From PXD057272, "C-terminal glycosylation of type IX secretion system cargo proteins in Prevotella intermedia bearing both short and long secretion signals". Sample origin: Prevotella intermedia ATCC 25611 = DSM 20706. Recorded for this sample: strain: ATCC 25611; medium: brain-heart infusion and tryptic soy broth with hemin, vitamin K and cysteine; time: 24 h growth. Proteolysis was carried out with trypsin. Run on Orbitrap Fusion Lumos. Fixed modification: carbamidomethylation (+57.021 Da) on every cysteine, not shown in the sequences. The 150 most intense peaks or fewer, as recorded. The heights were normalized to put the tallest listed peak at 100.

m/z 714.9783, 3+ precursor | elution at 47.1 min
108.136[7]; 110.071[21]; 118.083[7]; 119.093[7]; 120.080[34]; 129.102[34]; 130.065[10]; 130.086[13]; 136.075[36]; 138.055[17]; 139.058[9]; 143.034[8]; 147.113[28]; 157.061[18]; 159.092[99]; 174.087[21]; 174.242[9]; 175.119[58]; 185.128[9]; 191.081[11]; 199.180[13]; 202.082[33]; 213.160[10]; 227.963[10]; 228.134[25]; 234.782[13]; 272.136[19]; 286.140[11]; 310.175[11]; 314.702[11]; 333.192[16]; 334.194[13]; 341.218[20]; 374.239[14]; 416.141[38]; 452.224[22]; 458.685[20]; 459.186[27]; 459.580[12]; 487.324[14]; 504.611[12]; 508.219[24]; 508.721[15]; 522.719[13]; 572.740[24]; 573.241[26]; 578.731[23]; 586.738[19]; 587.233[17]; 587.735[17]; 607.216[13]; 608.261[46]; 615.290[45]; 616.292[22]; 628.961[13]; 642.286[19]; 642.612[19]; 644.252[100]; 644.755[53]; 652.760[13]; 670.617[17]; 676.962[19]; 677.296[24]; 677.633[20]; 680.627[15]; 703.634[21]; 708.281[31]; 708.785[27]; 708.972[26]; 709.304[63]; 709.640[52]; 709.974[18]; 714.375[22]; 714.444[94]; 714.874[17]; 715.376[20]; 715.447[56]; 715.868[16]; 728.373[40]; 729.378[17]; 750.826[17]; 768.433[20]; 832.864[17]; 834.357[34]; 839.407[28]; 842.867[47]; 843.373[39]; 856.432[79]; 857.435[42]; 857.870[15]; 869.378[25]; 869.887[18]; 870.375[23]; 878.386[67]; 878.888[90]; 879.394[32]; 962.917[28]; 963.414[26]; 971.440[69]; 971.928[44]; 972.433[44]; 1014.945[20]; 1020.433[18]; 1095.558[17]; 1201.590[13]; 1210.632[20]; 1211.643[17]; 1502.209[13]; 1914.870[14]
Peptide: NSWAGYNLVEDQLYYNR, carrying a calcium ion in place of two protons (+37.947 Da) at an undetermined site
Chance of being right: 0.90
Runners-up: none in contention
Peak labels:
| m/z | ion |
|---|---|
| 136.075 | immonium Y |
| 159.092 | immonium W |
| 174.087 | a2 |
| 175.119 | y1 |
| 202.082 | b2 |
| 213.160 | internal LV |
| 228.134 | internal NL |
| 272.136 | y2-17 |
| 452.224 | y3 |
| 615.290 | y4 |
| 616.292 | y4 13C |
| 676.962 | y16^3 |
| 677.296 | y16^3 13C |
| 677.633 | y16^3 13C2 |
| 708.972 | precursor-18^3 |
| 709.304 | precursor-17^3 |
| 709.640 | precursor-17^3 13C |
| 709.974 | precursor-17^3 13C2 |
| 728.373 | y5 |
| 729.378 | y5 13C |
| 834.357 | y13-17^2 |
| 839.407 | y6-17 |
| 842.867 | y13^2 |
| 843.373 | y13^2 13C |
| 856.432 | y6 |
| 857.435 | y6 13C |
| 869.378 | y14-18^2 |
| 869.887 | y14-18^2 13C |
| 878.386 | y14^2 |
| 878.888 | y14^2 13C |
| 879.394 | y14^2 13C2 |
| 962.917 | y15-17^2 |
| 963.414 | y15-17^2 13C |
| 1014.945 | y16^2 |